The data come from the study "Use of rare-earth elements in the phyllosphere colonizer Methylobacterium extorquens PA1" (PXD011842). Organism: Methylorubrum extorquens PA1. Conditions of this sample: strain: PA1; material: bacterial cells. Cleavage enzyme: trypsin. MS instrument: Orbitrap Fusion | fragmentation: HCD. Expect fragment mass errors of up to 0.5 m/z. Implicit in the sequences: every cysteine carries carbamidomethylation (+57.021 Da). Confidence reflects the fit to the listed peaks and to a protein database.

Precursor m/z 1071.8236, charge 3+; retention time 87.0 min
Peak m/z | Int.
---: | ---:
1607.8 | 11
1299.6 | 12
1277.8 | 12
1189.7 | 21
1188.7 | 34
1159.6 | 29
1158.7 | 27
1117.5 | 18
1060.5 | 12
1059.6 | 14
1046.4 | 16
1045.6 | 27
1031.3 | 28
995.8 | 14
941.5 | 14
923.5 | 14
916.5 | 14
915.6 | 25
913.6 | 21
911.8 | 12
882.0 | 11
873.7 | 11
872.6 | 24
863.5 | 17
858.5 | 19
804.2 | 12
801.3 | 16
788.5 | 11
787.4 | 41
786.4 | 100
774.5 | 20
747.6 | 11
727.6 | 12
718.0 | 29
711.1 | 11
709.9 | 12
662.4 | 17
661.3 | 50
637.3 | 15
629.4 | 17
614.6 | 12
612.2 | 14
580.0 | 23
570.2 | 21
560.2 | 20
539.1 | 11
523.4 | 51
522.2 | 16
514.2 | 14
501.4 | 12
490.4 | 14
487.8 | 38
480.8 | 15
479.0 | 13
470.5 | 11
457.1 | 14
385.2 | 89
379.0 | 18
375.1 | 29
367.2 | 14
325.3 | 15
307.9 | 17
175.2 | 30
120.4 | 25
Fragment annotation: 175.2: y1; 375.1: y3; 457.1: b4; 487.8: b9 2+; 514.2: b5; 523.4: b10 2+; 560.2: y5; 580.0: b11 2+; 661.3: b6; 662.4: b6 isotope; 718.0: b13 2+; 786.4: y7; 787.4: y7 isotope; 915.6: y8; 916.5: y8 isotope; 1045.6: b10; 1046.4: b10 isotope; 1117.5: y10; 1158.7: b11; 1188.7: y11; 1189.7: y11 isotope
Best candidate: NADRGFPDTALFEVGQCFASDEPEGQSLR (prob. 99%)
Molecular formula: C137H205N39O49S
Calculated mass: 3212.4469 Da
Cleavages seen: 14 of 28
Protein: Phenylalanine--tRNA ligase beta subunit (pheT, A0AAX3WMI9)
Protein positions: 564-592
Organism: Methylorubrum extorquens